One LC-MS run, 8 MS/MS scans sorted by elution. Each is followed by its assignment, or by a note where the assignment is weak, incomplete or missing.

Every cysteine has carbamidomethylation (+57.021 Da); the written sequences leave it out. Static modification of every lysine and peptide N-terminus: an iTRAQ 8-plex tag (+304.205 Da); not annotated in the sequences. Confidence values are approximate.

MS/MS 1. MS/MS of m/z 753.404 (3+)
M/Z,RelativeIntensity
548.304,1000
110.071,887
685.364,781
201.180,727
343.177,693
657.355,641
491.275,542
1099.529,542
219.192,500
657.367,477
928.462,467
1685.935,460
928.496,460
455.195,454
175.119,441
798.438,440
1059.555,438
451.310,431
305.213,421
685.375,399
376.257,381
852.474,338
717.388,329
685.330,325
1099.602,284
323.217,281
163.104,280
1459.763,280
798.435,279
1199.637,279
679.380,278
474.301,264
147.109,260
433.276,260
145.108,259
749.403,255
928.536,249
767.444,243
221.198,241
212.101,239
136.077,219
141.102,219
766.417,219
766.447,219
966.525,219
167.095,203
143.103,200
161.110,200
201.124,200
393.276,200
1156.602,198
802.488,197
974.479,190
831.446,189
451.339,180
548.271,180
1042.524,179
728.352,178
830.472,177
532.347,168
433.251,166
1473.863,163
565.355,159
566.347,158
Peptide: AN(deam)GHIFNVGNPNNEVTVR at M+1 (moderate)
Ion assignments: 175.119 is y1; 474.301 is y4; 717.388 is y6; 831.446 is y7; 928.496 is y8; 1042.524 is y9; 1099.529 is y10; 376.257 is b1; 491.275 is b2; 548.304 is b3; 685.364 is b4; 343.177 is b4²⁺; 798.438 is b5; 1059.555 is b7; 110.071 is H immonium; 305.213 is tag ion

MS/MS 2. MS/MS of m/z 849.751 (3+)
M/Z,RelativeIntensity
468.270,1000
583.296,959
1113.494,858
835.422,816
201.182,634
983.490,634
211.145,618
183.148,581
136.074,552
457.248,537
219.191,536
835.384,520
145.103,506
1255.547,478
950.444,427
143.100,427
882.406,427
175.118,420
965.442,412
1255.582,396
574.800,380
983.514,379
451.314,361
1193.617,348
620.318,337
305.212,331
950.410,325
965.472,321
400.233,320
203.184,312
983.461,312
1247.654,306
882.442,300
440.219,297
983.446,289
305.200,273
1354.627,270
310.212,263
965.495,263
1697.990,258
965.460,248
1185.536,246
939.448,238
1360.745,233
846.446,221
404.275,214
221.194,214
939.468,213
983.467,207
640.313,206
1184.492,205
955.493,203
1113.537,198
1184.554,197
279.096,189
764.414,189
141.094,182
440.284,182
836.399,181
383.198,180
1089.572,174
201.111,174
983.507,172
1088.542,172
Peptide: YN(deam)GNQTPLVAAYDSQYGPQR (very high)
Modified residues: deamidation on N2; Monoisotopic mass: 2546.2344 Da; Source protein: Cupin type-1 domain-containing protein (Ahy_B02g058604, A0A445AEY9); Residues: 597-616; Order not shown by the fragments: N4-Q5, P7-L8, S14-Q15, P18-Q19
Ion assignments: 175.118 is y1; 400.233 is y3; 457.248 is y4; 620.318 is y5; 835.422 is y7; 950.444 is y8; 1113.494 is y9; 1184.554 is y10; 1255.582 is y11; 1354.627 is y12; 468.270 is b1; 583.296 is b2; 640.313 is b3; 882.442 is b5; 983.467 is b6; 1193.617 is b8; 383.198 is y3-NH3; 440.219 is y4-NH3; 965.460 is b6-H2O; 440.284 is a1; 310.212 is int PLV; 136.074 is Y immonium; 305.212 is tag ion

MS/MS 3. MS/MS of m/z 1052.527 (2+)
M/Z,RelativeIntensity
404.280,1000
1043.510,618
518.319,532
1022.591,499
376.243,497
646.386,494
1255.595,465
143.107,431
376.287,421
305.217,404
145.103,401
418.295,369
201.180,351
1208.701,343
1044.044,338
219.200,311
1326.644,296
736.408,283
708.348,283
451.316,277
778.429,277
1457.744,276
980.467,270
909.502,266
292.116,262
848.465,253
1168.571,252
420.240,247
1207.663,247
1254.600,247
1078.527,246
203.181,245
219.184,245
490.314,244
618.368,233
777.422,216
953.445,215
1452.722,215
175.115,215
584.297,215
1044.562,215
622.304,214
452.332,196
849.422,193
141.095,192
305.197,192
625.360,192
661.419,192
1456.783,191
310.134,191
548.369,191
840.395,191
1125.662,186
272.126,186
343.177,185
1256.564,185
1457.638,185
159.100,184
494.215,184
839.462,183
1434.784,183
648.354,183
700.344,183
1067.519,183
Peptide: VNQMASTLNMSNFANR at M+2 (high)
Modified residues: only the fixed ones; Monoisotopic mass: 2101.0351 Da; Order not shown by the fragments: T7-L8, N9-M10, S11-R16
Ion assignments: 708.348 is y6; 953.445 is y8; 584.297 is y10²⁺; 1254.600 is y11; 404.280 is b1; 518.319 is b2; 646.386 is b3; 777.422 is b4; 848.465 is b5; 343.177 is y3-NH3; 376.287 is a1; 778.429 is b4 13C; 1255.595 is y11 13C

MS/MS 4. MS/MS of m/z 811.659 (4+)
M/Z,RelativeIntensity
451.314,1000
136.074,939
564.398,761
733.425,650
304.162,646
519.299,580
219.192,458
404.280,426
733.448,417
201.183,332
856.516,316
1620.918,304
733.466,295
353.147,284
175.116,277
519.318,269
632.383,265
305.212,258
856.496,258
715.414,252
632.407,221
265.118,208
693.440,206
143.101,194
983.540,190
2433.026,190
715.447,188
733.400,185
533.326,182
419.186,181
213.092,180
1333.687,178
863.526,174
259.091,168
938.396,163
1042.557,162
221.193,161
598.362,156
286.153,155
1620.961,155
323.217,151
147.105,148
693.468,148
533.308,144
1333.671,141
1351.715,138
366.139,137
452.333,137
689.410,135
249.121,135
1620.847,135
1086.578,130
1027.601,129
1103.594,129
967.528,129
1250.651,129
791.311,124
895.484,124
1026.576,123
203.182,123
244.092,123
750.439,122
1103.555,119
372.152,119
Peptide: VDLTPDGTFTFSASAGSADNQYELK at M+1 (low); else VDLTPDGTFTFSASAGSADN(deam)QYELK (very low); else VDLTPDGTFTFSASAGSADNQ(deam)YELK (very low)
Ion assignments (best match): 451.314 is y1; 564.398 is y2; 693.440 is y3; 856.516 is y4; 404.280 is b1; 519.299 is b2; 632.383 is b3; 733.448 is b4; 1103.594 is b8; 1250.651 is b9; 1351.715 is b10; 967.528 is y5-NH3; 1333.687 is b10-H2O; 136.074 is Y immonium; 305.212 is tag ion

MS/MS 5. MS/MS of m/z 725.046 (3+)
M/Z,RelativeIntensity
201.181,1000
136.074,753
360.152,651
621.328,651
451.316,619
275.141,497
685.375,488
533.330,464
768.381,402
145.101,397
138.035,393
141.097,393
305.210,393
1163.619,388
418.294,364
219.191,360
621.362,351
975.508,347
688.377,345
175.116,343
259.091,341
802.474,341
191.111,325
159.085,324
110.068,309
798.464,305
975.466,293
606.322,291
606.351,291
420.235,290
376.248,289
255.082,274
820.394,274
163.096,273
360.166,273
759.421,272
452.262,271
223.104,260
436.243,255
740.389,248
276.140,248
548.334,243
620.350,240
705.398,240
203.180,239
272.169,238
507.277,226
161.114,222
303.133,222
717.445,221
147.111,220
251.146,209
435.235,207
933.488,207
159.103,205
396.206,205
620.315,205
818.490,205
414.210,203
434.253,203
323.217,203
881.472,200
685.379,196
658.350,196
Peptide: MQGFLQSDYLHLYPR at M+1 (high)
Modified residues: only the fixed ones; Monoisotopic mass: 2171.1140 Da; Source protein: Enoyl reductase (ER) domain-containing protein (Ahy_A04g017086, A0A445D9V6); Residues: 285-299; Order not shown by the fragments: Q2-G3, Q6-Y9, H11-L12
Ion assignments: 175.116 is y1; 272.169 is y2; 435.235 is y3; 685.379 is y5; 798.464 is y6; 436.243 is b1; 621.328 is b3; 768.381 is b4; 881.472 is b5; 110.068 is H immonium; 136.074 is Y immonium; 305.210 is tag ion

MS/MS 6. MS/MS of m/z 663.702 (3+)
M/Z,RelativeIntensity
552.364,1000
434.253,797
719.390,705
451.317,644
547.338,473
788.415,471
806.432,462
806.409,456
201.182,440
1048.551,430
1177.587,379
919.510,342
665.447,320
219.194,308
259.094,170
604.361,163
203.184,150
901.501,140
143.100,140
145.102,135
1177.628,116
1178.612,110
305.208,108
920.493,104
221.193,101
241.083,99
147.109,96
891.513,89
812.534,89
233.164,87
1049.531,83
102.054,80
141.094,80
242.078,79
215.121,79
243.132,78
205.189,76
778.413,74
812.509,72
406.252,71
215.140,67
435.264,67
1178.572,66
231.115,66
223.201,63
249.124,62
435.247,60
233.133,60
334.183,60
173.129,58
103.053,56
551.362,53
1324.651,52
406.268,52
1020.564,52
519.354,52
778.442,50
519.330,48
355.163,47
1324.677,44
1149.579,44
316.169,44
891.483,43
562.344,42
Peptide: EIGDSLEEFLTK (very high)
Modified residues: only the fixed ones; Monoisotopic mass: 1988.0927 Da; Order not shown by the fragments: none
Ion assignments: 451.317 is y1; 552.364 is y2; 665.447 is y3; 812.509 is y4; 778.442 is y11²⁺; 434.253 is b1; 547.338 is b2; 604.361 is b3; 719.390 is b4; 806.409 is b5; 919.510 is b6; 1048.551 is b7; 1177.587 is b8; 1324.651 is b9; 788.415 is b5-H2O; 901.501 is b6-H2O; 215.140 is int LT; 241.083 is int EE-H2O; 243.132 is int LE; 259.094 is int EE; 102.054 is E immonium

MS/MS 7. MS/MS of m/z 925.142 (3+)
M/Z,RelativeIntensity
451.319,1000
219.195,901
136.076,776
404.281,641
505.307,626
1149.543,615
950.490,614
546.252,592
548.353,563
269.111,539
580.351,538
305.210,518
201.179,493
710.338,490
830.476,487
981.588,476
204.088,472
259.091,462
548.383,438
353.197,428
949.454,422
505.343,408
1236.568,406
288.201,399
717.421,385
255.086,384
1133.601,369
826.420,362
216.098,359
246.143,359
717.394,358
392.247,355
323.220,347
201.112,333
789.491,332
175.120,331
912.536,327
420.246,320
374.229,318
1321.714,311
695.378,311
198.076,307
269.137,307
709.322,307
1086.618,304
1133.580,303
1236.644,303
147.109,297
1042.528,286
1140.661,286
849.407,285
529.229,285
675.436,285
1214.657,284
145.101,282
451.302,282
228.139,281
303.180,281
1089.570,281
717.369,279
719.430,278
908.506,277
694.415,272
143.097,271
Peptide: SIPDILSQYSQSAQQLYNEGAR at M+1 (low)
Ion assignments: 175.120 is y1; 303.180 is y3; 709.322 is y6; 1149.543 is y10; 392.247 is b1; 717.421 is b4; 1321.714 is b9; 529.229 is y5-NH3; 1140.661 is b8-H2O; 136.076 is Y immonium

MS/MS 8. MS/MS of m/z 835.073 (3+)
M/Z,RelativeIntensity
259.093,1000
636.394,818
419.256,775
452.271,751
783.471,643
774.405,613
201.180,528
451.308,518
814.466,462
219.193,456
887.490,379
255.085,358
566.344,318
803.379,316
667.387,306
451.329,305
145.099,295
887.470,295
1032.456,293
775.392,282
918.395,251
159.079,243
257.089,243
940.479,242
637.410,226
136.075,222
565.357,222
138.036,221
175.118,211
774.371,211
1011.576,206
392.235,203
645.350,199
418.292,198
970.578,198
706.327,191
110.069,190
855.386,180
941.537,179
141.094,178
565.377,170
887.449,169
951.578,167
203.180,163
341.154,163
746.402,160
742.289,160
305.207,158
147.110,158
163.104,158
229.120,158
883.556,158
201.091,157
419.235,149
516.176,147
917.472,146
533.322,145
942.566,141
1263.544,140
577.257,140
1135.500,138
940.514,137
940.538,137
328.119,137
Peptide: FIAFVSAEAETDNPECELR at M+1 (very low); else FIAFVSAEAETDN(deam)PECELR (very low)
Either deamidation, or the instrument picked a heavier isotope.
Ion assignments (best match): 175.118 is y1; 706.327 is y5; 803.379 is y6; 1032.456 is y8; 565.357 is b2; 636.394 is b3; 783.471 is b4; 951.578 is b6-H2O

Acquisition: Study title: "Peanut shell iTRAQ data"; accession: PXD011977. Species: Arachis hypogaea. Enzyme used for proteolysis: trypsin. MS instrument: TripleTOF 5600.